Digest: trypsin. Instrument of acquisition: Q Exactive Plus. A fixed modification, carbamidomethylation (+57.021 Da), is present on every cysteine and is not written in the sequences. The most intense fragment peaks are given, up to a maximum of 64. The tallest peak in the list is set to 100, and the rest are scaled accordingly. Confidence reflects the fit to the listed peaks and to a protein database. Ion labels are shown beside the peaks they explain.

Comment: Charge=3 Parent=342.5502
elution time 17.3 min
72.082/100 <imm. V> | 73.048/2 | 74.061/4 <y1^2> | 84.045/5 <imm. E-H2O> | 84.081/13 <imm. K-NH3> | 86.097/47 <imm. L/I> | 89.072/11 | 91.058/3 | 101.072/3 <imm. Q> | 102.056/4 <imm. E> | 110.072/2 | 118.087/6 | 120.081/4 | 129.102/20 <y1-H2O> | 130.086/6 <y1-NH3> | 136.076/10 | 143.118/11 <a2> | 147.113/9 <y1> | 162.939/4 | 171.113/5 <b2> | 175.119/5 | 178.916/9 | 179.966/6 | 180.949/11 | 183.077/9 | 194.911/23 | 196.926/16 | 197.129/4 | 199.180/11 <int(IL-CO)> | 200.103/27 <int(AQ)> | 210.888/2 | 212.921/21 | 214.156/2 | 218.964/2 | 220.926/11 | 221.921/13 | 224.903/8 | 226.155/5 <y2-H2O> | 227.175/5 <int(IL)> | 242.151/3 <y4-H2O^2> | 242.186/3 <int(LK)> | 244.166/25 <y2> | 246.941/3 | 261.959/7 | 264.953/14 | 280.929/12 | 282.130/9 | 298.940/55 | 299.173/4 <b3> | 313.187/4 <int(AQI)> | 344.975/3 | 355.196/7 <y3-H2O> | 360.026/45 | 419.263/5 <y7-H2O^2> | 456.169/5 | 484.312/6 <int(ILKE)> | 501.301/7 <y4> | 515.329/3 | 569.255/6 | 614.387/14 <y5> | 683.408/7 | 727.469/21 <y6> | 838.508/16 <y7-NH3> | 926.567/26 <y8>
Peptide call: VAQILKEPK
Match probability: 0.99
PTMs: none
Chemical formula: C47H84N12O13
Error: +0.7 ppm
Observed mass: 1024.629 Da
Order taken from the database: K6-E7